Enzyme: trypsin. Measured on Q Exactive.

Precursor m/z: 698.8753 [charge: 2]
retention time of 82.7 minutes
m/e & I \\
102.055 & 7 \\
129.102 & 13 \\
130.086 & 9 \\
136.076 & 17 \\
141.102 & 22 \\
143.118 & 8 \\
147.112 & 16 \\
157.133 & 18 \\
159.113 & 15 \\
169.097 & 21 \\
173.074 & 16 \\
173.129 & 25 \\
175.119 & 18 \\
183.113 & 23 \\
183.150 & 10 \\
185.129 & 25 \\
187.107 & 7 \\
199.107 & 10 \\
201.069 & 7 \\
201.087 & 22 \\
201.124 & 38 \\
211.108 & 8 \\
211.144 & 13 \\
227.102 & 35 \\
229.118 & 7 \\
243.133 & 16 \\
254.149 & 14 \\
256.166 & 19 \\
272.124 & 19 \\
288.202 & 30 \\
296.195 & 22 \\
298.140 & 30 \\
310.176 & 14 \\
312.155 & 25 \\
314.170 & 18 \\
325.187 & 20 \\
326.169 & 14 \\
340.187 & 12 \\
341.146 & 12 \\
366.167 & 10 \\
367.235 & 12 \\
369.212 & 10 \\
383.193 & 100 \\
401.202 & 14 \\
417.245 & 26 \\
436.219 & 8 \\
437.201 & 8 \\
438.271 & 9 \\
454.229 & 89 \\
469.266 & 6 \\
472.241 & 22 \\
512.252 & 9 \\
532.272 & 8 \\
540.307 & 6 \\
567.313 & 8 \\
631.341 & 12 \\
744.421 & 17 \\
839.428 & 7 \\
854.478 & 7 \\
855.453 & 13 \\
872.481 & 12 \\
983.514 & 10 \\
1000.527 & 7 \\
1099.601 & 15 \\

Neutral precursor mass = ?
1395.736 Da = 2 × (m/z − 1.00728).

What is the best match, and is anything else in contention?
1) APEVQQIVDELR	0.99

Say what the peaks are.
102.06	imm. E
141.10	a2
169.10	b2
175.12	y1
288.20	y2
298.14	b3
326.17	internal PEV
417.25	y3
454.23	internal PEVQ
532.27	y4
631.34	y5
744.42	y6
854.48	y7-H2O
855.45	y7-NH3
872.48	y7
983.51	y8-NH3
1099.60	y9

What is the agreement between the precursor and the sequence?
Calculated m/z 698.8752 implies an error of +0.2 ppm.

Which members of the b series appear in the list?
b2 and b3.

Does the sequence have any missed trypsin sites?
The peptide contains none.